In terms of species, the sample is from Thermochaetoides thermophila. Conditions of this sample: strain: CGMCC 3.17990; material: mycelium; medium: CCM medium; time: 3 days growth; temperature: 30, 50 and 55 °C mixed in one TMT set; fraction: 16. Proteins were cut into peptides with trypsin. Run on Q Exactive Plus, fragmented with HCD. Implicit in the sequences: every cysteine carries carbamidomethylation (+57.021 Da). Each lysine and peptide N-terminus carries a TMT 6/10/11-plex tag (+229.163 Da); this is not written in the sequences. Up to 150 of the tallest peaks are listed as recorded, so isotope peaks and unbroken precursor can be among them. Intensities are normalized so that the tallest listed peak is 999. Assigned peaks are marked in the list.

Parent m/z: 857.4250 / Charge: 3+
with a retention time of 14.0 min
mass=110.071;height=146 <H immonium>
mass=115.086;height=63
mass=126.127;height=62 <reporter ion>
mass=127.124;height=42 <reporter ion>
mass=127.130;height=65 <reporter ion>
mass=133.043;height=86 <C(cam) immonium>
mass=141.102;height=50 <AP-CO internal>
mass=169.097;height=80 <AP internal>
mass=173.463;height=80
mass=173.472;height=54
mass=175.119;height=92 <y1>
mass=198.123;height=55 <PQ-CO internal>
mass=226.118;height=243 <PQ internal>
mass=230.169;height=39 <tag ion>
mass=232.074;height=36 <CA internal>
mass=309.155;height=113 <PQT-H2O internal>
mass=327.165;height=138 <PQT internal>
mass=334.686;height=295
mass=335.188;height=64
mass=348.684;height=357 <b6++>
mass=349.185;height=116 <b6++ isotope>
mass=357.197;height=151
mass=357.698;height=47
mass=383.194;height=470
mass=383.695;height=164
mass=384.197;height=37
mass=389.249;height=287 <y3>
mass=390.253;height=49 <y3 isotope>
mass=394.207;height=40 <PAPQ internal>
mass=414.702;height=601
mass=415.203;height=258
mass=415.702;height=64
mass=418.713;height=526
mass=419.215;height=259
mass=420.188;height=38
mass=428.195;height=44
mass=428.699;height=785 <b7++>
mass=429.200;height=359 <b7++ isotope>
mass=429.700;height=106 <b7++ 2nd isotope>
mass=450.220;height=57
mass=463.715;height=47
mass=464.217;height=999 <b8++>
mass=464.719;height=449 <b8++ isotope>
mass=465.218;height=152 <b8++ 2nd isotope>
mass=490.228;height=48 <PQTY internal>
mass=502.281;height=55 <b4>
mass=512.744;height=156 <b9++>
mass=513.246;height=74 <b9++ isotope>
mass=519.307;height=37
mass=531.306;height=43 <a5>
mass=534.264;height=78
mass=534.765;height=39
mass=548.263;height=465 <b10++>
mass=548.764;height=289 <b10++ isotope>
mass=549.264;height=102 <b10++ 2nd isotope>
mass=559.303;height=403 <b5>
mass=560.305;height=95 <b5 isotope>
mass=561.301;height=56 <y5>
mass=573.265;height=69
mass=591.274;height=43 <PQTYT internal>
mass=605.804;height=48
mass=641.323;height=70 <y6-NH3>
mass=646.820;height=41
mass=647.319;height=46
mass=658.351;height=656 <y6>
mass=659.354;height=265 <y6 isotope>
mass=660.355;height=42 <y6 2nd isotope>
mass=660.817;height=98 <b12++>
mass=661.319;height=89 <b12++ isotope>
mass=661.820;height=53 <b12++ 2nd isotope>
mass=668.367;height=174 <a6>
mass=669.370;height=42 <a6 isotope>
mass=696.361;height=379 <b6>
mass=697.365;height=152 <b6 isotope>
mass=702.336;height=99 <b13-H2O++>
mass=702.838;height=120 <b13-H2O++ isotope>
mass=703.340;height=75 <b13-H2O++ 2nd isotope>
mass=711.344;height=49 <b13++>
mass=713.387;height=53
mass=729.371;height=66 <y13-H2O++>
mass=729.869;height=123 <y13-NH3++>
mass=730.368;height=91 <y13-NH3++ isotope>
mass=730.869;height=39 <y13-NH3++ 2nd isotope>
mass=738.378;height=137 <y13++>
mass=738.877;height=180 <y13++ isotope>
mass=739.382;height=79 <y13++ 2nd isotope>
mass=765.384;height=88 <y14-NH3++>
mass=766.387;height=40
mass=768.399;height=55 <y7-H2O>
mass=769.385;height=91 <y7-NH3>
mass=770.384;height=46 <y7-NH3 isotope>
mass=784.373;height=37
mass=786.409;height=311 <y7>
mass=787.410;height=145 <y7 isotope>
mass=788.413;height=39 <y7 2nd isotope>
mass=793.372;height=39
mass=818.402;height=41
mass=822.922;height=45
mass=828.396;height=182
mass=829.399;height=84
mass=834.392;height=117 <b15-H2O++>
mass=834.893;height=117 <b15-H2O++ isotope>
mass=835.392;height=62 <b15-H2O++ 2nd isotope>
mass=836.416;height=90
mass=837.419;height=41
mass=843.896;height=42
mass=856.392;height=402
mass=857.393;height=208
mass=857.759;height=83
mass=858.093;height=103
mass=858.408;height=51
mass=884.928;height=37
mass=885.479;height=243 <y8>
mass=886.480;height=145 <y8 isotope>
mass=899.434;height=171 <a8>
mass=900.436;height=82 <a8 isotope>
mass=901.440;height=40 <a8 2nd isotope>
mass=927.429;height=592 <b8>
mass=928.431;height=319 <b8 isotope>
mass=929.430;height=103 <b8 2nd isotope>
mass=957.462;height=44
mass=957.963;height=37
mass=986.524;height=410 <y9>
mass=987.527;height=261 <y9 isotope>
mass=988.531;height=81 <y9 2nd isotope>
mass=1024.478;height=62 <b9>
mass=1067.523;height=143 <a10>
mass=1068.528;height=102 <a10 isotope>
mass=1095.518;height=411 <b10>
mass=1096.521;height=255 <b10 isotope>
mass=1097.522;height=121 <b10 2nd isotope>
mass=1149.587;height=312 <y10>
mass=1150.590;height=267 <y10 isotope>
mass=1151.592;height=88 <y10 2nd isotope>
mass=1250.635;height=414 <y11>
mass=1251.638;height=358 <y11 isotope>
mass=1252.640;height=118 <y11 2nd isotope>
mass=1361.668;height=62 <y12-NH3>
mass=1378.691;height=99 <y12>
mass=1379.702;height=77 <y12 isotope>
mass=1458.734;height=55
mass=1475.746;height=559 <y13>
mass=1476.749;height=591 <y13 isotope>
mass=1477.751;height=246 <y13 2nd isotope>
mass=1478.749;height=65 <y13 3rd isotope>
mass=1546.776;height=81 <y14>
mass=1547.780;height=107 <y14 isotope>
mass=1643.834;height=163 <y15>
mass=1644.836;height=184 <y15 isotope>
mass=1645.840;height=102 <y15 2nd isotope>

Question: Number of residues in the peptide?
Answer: Length: 23 residues.

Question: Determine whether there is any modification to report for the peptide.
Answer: Negative.

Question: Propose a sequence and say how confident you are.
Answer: SAGGGHCAPAPQTYTVQPGDTLR
Probability correct: 99%

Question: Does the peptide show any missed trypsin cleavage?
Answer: No site was missed.

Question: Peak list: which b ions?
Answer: b4, b5, b6, b7, b8, b9, b10, b12 and b13.